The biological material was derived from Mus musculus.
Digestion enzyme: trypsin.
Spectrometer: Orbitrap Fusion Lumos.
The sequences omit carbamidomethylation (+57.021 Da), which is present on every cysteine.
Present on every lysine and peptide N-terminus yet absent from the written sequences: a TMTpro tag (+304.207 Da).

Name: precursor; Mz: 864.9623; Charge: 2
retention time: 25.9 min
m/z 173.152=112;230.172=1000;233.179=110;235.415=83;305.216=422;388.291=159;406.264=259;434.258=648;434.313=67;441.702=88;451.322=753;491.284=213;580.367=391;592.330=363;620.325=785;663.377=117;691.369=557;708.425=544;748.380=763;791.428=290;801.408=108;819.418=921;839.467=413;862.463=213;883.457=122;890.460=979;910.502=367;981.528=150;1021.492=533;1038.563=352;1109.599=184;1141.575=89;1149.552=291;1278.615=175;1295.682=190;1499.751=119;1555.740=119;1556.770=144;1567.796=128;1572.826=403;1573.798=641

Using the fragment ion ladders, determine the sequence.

Converting the precursor at m/z 864.9623 (2+) to neutral mass gives 1727.910 Da.

Take water plus a proton (19.018) as the start and read the y series from the C-terminus:
y1 451.322: +432.304 = K(+304.21)
y2 580.367: +129.045 = E
y3 708.425: +128.058 = Q
y4 839.467: +131.042 = M
y5 910.502: +71.035 = A
y6 981.528: +71.026 = A
y7 1038.563: +57.035 = G
y8 1109.599: +71.036 = A
y(n) 1295.682: +186.083 = possibly W, or A + D, or E + G, or S + V
The gap from the last y ion to the whole peptide (MH+) is 433.24, which corresponds to E with the terminal +304.21

The b series goes from the N-terminus, and its starting value is a proton (1.007):
b1 434.258: +433.251 = E with the terminal +304.21
b2 491.284: +57.026 = G
b3 620.325: +129.041 = E
b4 691.369: +71.044 = A
b5 748.380: +57.011 = G
b6 819.418: +71.038 = A
b7 890.460: +71.042 = A
b8 1021.492: +131.032 = M
b9 1149.552: +128.060 = Q
Remaining mass between the last b ion and MH+ - H2O: 561.35 = possibly E + K(+304.21)

matched_peptide = EGEAGAAMQEK; calculated_mass = 1727.901 Da.

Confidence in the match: near certain, 99%
Marked peaks: 305.216 whole tag | 406.264 a1 | 434.258 b1 | 451.322 y1 | 491.284 b2 | 580.367 y2 | 592.330 a3 | 620.325 b3 | 691.369 b4 | 708.425 y3 | 748.380 b5 | 791.428 a6 | 801.408 b6-H2O | 819.418 b6 | 839.467 y4 | 862.463 a7 | 890.460 b7 | 910.502 y5 | 981.528 y6 | 1021.492 b8 | 1038.563 y7 | 1109.599 y8 | 1149.552 b9 | 1278.615 b10 | 1295.682 y10